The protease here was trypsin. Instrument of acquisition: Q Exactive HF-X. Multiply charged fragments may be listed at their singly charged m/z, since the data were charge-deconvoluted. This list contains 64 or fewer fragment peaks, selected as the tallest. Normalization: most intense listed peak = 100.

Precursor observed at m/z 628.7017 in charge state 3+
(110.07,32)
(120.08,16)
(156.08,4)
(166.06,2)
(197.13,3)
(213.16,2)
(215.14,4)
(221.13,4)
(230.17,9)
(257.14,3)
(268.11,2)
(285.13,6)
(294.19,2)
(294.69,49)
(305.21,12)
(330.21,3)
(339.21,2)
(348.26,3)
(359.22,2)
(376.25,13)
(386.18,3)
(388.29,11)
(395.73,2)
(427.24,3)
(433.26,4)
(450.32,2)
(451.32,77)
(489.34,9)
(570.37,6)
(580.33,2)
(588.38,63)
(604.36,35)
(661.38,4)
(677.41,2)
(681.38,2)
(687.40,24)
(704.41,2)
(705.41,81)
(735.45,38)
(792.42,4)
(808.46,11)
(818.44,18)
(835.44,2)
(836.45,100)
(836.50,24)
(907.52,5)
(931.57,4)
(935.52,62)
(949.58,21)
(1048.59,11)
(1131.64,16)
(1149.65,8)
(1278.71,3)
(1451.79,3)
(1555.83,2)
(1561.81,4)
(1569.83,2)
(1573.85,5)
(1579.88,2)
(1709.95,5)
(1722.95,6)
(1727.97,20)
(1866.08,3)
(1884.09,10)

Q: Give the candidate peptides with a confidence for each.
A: [TMTpro]-ALDTMVLTFHK[TMTpro]
Chance of being right: 99%

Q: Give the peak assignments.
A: [(110.07, "imm H"), (120.08, "imm F"), (197.13, "internal-LT-H2O"), (213.16, "internal-VL"), (215.14, "internal-LT"), (257.14, "internal-FH-CO"), (285.13, "internal-FH"), (294.69, "y2^2+"), (305.21, "tag ion"), (348.26, "a1"), (376.25, "b1"), (386.18, "internal-TFH"), (451.32, "y1"), (489.34, "b2"), (570.37, "y2-H2O"), (588.38, "y2"), (604.36, "b3"), (677.41, "a4"), (687.40, "b4-H2O"), (705.41, "b4"), (735.45, "y3"), (808.46, "a5"), (818.44, "b5-H2O"), (836.45, "b5"), (836.50, "y4"), (907.52, "a6"), (931.57, "y5-H2O"), (935.52, "b6"), (949.58, "y5"), (1048.59, "b7"), (1131.64, "b8-H2O"), (1149.65, "b8"), (1278.71, "b9-H2O"), (1884.09, "p")]